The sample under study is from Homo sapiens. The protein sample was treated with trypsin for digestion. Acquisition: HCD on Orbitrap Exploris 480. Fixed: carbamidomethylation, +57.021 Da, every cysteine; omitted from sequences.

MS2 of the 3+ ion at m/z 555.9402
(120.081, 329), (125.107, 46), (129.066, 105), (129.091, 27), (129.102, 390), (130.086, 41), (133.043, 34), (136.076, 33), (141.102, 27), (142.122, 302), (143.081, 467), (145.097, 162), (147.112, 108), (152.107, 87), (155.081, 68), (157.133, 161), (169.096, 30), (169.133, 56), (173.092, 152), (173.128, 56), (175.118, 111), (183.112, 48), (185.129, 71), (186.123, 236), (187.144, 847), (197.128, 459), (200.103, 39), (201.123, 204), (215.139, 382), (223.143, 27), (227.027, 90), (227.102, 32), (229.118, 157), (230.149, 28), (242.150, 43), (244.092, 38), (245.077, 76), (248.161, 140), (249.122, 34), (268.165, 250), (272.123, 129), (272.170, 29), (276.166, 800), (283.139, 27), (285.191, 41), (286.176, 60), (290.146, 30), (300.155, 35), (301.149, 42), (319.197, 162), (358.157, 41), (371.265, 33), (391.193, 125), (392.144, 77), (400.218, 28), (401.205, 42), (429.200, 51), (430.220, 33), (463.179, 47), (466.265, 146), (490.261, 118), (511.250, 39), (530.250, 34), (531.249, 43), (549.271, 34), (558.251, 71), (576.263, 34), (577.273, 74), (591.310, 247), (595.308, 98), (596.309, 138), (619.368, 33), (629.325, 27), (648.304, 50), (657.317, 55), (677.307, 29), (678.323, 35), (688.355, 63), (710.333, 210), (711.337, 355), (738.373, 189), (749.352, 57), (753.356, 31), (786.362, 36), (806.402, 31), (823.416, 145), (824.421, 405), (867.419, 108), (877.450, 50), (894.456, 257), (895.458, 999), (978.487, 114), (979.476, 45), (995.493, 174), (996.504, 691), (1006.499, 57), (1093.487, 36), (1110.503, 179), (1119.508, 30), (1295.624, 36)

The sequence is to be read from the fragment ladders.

Precursor at m/z 555.9402 and 3+, hence neutral mass 1664.799 Da.

y ladder (C-terminus first), start = water + proton (19.018):
y1 175.118: +156.100 = R
y2 276.166: +101.048 = T
y3 391.193: +115.027 = D
y4 490.261: +99.068 = V
y5 591.310: +101.049 = T
y6 738.373: +147.063 = F
y7 867.419: +129.046 = E
y9 1110.503: +243.084 = a gap that could be D + Q, or E + N, or G + W
y11 1295.624: +185.121 = a gap that could be G + K
Last y -> MH+ (whole peptide): 370.18 = residues left unassigned

b ions in order from the N-terminus, measured from a proton (1.007):
b? 143.081: +142.074 = tentatively A + A
b? 272.123: +129.042 = E

The complement of y 1295.624 lies 99.07 from b 272.123: V

That gives <142.074>EV<185.121><243.084>EFTVDTR; these steps do not settle the rest.

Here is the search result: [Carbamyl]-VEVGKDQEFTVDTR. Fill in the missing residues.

[Carbamyl]-V accounts for the 142.074 gap (calc. 142.074).
GK accounts for the 185.121 gap (calc. 185.116).
DQ accounts for the 243.084 gap (calc. 243.086).
The whole peptide comes to 1664.801 Da, against 1664.799 measured.

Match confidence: 0.85
Peaks accounted for: 120.081 (immonium F), 143.081 (b1), 175.118 (y1), 272.123 (b2), 276.166 (y2), 285.191 (int VGK), 301.149 (int GKD), 391.193 (y3), 400.218 (int VGKD), 490.261 (y4), 591.310 (y5), 738.373 (y6), 867.419 (y7), 1093.487 (y9-NH3), 1110.503 (y9), 1295.624 (y11)